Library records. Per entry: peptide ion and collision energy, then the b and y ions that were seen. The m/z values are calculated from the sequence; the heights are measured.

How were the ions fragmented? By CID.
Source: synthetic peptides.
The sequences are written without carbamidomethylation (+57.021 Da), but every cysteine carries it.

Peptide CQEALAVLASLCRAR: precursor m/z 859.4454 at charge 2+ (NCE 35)
289.096, 10 b2
402.257, 7 y3
418.139, 17 b3
489.176, 14 b4
523.300, 7 y9 2+
558.819, 7 y10 2+
602.260, 7 b5
615.361, 14 y11 2+
650.880, 100 y12 2+
673.297, 21 b6
675.372, 10 y5
715.401, 14 y13 2+
736.871, 10 b13 2+
762.404, 14 y6
772.366, 34 b7
779.430, 14 y14 2+
833.441, 31 y7
885.450, 7 b8
946.525, 14 y8
956.487, 7 b9
1045.594, 10 y9
1116.631, 10 y10
1229.715, 7 y11
1300.752, 7 y12
1429.794, 7 y13
1472.735, 10 b13
1543.772, 21 b14

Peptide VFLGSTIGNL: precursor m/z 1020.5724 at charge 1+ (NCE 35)
303.166, 1 y3
360.228, 3 b3
416.250, 7 y4
417.250, 10 b4
504.282, 1 b5
517.298, 14 y5
604.330, 11 y6
605.329, 33 b6
661.352, 36 y7
718.413, 90 b7
774.436, 89 y8
775.435, 35 b8
889.478, 100 b9
921.504, 8 y9

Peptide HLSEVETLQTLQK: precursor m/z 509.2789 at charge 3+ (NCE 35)
147.113, 8 y1
169.595, 5 b3 2+
245.155, 5 y4 2+
251.150, 5 b2
275.171, 13 y2
283.650, 5 b5 2+
309.184, 5 y5 2+
338.182, 5 b3
348.172, 18 b6 2+
365.727, 8 y6 2+
388.255, 11 y3
398.695, 32 b7 2+
416.250, 26 y7 2+
455.237, 76 b8 2+
467.225, 24 b4
480.772, 26 y8 2+
489.303, 50 y4
519.267, 18 b9 2+
530.306, 5 y9 2+
566.293, 16 b5
569.791, 21 b10 2+
617.362, 100 y5
626.333, 53 b11 2+
638.343, 8 y11 2+
690.362, 89 b12 2+
694.885, 3 y12 2+
695.336, 29 b6
730.446, 13 y6
796.384, 16 b7
831.493, 13 y7
909.468, 5 b8

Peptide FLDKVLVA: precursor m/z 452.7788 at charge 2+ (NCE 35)
189.123, 14 y2
261.160, 34 b2
302.207, 2 y3
358.721, 7 b6 2+
376.187, 4 b3
401.276, 1 y4
408.255, 100 b7 2+
504.282, 4 b4
529.371, 3 y5
603.350, 7 b5
644.398, 94 y6
716.434, 57 b6
757.482, 5 y7
815.503, 45 b7